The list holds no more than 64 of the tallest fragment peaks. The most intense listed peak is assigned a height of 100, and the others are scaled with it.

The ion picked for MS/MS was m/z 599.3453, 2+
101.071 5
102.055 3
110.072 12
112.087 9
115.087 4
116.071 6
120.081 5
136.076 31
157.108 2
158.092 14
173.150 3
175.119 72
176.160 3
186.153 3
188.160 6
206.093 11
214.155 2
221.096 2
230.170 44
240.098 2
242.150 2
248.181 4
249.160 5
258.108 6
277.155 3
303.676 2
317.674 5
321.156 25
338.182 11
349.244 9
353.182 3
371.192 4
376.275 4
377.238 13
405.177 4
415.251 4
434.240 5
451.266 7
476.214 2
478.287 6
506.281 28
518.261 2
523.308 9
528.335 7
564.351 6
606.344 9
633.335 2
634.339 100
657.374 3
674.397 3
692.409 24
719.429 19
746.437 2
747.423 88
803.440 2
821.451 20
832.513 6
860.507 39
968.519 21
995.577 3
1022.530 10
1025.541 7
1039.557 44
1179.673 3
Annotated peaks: 175.119: y1 +R, 338.182: y2 +Y, 451.266: y3 +I, 564.351: y4 +I, 692.409: y5 +Q, 821.451: y6 +E, 377.238: b1 +(+229.16)-F, 506.281: b2 +E, 634.339: b3 +Q, 747.423: b4 +I, 860.507: b5 +I, 157.108: y1-H2O, 158.092: y1-NH3, 321.156: y2-NH3, 434.240: y3-NH3, 803.440: y6-H2O, 349.244: a1, 478.287: a2, 606.344: a3, 719.429: a4, 832.513: a5, 214.155: internal-QI-CO, 240.098: internal-EQ-H2O, 242.150: internal-QI, 249.160: internal-IY-CO, 258.108: internal-EQ, 277.155: internal-IY, 353.182: internal-EQI-H2O, 371.192: internal-EQI, 101.071: imm(Q), 102.055: imm(E), 112.087: imm(R-NH3), 120.081: imm(F), 136.076: imm(Y), 230.170: whole tag
Best match: (+229.16)-FEQIIYR 99%
Modifications: a TMT 6/10/11-plex tag on the N-terminus; Chemical formula: C54[13C]4H89N12[15N]O14; Calculated mass: 1196.6756 Da; Mass error: +0.3 ppm; Share of listed intensity explained: 77%; Bond coverage: 6 of 6; Species: Staphylococcus aureus; Order not shown by the fragments: none

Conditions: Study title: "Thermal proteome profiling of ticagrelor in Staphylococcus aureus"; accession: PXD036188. The sample is from Staphylococcus aureus. Two-dimensional thermal proteome profiling (temperature and ticagrelor concentration) was used to find proteins whose stability or abundance changes when Staphylococcus aureus lysate or live cells are exposed to the antiplatelet drug ticagrelor. This was part of a study of drug combinations in Gram-positive bacteria, where ticagrelor synergised with cationic antibiotics. Sample conditions: tmt mix: ticagrelor doses and temperatures (2D thermal proteome profiling). The protease used was trypsin. Data acquired on Q Exactive.